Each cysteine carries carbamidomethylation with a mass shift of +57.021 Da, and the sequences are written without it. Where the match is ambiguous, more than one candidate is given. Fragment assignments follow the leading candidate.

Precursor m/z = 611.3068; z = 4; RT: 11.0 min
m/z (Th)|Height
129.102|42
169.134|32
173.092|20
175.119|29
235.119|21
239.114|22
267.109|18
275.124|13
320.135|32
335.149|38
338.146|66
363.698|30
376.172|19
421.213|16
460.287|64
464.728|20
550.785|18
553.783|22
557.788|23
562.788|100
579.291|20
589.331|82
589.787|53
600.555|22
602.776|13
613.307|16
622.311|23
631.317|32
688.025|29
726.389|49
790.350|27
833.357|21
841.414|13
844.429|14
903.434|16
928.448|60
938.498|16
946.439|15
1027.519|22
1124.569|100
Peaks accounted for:
175.119  y1 +R
460.287  y4 +ATL
589.331  y5 +E
726.389  y6 +H
363.698  y6++
841.414  y7 +D
421.213  y7++
928.448  y8 +S
464.728  y8++
1027.519  y9 +V
1124.569  y10 +P
562.788  y10++
631.317  y11++ +H
579.291  y15+++
688.025  y18+++ +PKT
553.783  y10-H2O++
622.311  y11-H2O++
173.092  int. AT
235.119  int. HP
239.114  int. TH
267.109  int. EH
275.124  int. HH
320.135  int. HEA-H2O
338.146  int. HEA
376.172  int. THH
Best hit: (carb)-AEHPKTHVTHHPVSDHEATLR
Confidence: 98%
Modified residues: carbamylation on the N-terminus
Monoisotopic mass: 2441.1949 Da
Precursor error: +1.3 ppm
Intensity explained: 72%
Cleavages seen: 11 of 20
Neutral mass: 2441.198 Da

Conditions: Derived from Homo sapiens. The sample: clinical group: histologically normal; time: adult; material: natural killer cells; extract: basic reversed-phase peptide fractionation; method: basic reversed-phase fractionation, LTQ Orbitrap Elite; fraction: 17. The data were collected using HCD fragmentation.